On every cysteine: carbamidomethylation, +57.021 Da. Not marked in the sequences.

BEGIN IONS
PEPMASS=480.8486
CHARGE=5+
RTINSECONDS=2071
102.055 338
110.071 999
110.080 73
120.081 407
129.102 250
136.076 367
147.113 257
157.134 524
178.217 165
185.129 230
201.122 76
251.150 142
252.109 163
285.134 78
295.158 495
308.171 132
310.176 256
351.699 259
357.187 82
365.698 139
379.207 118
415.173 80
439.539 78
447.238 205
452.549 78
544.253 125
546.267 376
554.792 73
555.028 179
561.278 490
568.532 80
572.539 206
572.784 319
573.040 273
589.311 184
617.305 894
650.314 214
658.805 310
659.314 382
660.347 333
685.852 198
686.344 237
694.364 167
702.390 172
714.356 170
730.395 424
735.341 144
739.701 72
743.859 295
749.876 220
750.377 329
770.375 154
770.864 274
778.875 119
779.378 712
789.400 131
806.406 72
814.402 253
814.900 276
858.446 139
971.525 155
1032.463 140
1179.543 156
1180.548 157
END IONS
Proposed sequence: AERPYIIAGLHFDQEVNHYK 99%
Chemical formula: C110H162N30O31
Explained intensity: 70%
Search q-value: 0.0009
Observed mass: 2399.207 Da
Peptide ends: one end was not made by the enzyme
Order not shown by the fragments: A1-R3, P4-Y5, D13-Q14
Matched peaks:
* 110.07 = imm. H
* 617.31 = b5
* 779.38 = y13(2+)
* 157.13 = internal IA-CO
* 561.28 = y4
* 730.40 = b6
* 120.08 = imm. F
* 659.31 = y10(2+) iso1
* 546.27 = internal ERPY
* 136.08 = imm. Y
* 102.06 = imm. E
* 660.35 = y5
* 658.81 = y10(2+)
* 743.86 = y12(2+)
* 770.86 = y13-NH3(2+)
* 147.11 = y1
* 310.18 = y2
* 129.10 = y1-H2O
* 185.13 = internal IA
* 447.24 = y3
* 589.31 = a5
* 702.39 = a6
* 252.11 = internal NH
* 1180.55 = y9 iso1
* 1179.54 = y9
* 971.53 = b9
* 770.38 = y13-H2O(2+)
* 735.34 = y12-NH3(2+)
* 251.15 = internal LH
* 1032.46 = y8
* 365.70 = b6(2+)
* 308.17 = internal GLH
* 789.40 = y6
* 544.25 = y4-NH3
* 379.21 = internal AGLH
* 357.19 = b3
* 415.17 = internal NHY
* 285.13 = internal HF
* 439.54 = y10(3+)

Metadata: Recorded for this sample: run type: standard; material: synthetic tryptic peptide pool. Acquisition details: instrument Orbitrap Fusion ETD, fragmentation HCD. No biological sample was used; the peptides were synthesised.